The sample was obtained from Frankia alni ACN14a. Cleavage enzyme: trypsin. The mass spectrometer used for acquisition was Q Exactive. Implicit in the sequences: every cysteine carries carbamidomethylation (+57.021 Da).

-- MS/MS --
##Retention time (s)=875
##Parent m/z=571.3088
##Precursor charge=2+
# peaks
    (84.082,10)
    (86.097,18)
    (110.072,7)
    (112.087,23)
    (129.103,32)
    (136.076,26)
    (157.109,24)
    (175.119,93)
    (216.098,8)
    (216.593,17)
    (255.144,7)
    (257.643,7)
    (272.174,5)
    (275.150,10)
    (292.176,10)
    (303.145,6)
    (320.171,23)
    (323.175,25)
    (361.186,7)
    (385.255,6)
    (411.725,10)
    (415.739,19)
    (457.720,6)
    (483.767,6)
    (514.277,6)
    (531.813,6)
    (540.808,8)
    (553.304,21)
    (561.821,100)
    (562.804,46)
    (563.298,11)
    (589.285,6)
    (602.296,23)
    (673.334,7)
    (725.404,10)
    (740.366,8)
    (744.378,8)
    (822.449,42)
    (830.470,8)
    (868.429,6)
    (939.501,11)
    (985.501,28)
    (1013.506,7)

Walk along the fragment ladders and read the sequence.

In neutral form, the 2+ precursor at m/z 571.3088 has a mass of 1140.603 Da.

y series (read from the C-terminus; start 19.018, water plus a proton):
y1 175.119: +156.101 = R
y 725.404: +550.285 = residues left unassigned
y 822.449: +97.045 = P
y 985.501: +163.052 = Y
Whole peptide (MH+) minus the last y ion: 156.11 = R

b series, reading in from the N-terminus, initial value a proton (1.007):
b2 320.171: +319.164 = a mass that would fit R + Y
b4 514.277: +194.106 = perhaps P + P
b6 740.366: +226.089 = a mass that would fit E + P
b7 868.429: +128.063 = Q
Final b -> MH+ less water: 255.17 = a mass that would fit R + V

Given the precursor mass, the b ion at 514.277 and the y ion at 725.404 break bonds that are 97.06 apart: P
Given the precursor mass, the b ion at 868.429 and the y ion at 175.119 break bonds that are 99.07 apart: V

Partial sequence: RYPP<gap 226.089>QVR.

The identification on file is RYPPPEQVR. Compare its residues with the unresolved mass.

- PE: calculated 226.095, observed 226.089
Peptide mass: 1140.604 Da (calculated).

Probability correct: 99%
Annotated peaks:
m/z 112.09: R-NH3 immonium
m/z 136.08: Y immonium
m/z 157.11: y1-H2O
m/z 175.12: y1
m/z 257.64: b4^2
m/z 292.18: a2
m/z 303.15: b2-NH3
m/z 320.17: b2
m/z 411.73: y7^2
m/z 514.28: b4
m/z 562.80: prec-NH3^2
m/z 725.40: y6
m/z 740.37: b6
m/z 822.45: y7
m/z 868.43: b7
m/z 985.50: y8